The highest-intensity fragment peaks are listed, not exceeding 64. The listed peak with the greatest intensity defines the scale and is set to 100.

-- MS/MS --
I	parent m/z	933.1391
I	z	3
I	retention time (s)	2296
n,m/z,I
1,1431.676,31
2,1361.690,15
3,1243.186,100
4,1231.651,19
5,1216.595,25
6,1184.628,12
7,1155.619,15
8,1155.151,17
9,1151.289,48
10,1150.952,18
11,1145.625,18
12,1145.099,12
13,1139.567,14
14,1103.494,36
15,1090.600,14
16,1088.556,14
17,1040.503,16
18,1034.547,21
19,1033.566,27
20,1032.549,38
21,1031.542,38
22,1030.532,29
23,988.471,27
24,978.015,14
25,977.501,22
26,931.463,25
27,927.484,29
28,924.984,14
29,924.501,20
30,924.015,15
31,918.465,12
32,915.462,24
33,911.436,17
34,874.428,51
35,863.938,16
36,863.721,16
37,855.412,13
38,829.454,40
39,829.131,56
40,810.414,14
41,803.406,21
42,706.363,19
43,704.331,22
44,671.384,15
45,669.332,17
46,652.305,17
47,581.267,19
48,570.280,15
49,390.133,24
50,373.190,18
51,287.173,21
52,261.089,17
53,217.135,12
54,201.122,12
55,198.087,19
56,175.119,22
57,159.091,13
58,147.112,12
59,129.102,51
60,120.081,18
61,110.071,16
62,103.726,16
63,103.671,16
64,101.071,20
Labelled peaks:
y_1 +R: 175.119
y_7: 911.436
y_17++: 977.501
y_19++ +II: 1090.600
b_2 +ME: 261.089
b_3 +E: 390.133
imm. F: 120.081
Shortlist:
1. MEEVEIIGIKDTQ(deam)KTAVTDIEMFR (unlikely)
Observed mass: 2796.395 Da

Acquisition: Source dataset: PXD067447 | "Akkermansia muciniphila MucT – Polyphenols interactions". The sample was prepared from Akkermansia muciniphila ATCC BAA-835. Experimental condition: strain: MucT (ATCC BAA-835); material: cells; medium: basal medium; treatment: vehicle control; time: 12 h. Proteolytic enzyme: trypsin. Spectra from Orbitrap Exploris 480, fragmentation method HCD.